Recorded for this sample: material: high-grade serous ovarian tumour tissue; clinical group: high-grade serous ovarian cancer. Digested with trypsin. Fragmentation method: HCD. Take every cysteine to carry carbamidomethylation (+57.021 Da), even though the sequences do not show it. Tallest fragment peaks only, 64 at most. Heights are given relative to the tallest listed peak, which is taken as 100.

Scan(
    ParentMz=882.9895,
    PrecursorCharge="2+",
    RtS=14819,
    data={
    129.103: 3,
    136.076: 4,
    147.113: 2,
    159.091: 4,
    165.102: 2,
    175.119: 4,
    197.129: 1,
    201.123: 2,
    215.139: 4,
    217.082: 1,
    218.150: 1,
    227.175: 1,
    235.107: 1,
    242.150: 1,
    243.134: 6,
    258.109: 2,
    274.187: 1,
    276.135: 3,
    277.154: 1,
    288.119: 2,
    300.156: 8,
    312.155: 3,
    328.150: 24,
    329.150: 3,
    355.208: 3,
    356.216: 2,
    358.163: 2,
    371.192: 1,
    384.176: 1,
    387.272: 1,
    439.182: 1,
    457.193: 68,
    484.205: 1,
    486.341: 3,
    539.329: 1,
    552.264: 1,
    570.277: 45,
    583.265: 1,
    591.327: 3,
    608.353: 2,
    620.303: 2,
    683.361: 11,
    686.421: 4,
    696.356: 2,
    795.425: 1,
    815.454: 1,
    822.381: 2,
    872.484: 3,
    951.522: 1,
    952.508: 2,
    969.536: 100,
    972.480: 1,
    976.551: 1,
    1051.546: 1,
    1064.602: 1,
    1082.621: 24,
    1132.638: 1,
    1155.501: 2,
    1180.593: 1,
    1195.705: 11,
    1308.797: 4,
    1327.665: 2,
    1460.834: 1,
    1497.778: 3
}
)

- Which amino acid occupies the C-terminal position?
  R, that is, arginine.

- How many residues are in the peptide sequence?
  Residue count: 16.

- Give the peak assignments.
  y1 +R 175.119, y2 +V 274.187, y3 +L 387.272, y4 +V 486.341, y6 +AE 686.421, y8 +GE 872.484, y9 +P 969.536, y10 +L 1082.621, y11 +L 1195.705, y12 +L 1308.797, b3 +(ac)-GDL 328.150, b4 +E 457.193, b5 +L 570.277, b6 +L 683.361, y9-H2O 951.522, y9-NH3 952.508, y10-H2O 1064.602, b4-H2O 439.182, b5-H2O 552.264, a3 300.156, int LE-CO 215.139, int LL 227.175, int LE 243.134, int GEA 258.109, int LEL 356.216, int DLE 358.163, int PGEAE 484.205

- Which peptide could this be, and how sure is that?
  - (ac)-GDLELLLPGEAEVLVR (0.99)

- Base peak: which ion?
  You are looking at y9 at m/z 969.536, which corresponds to the last 9 residues (PGEAEVLVR), charge 1+.

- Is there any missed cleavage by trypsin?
  There are none.

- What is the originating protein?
  Zinc finger MYND domain-containing protein 10 (ZMYND10, O75800), residues 2 to 17.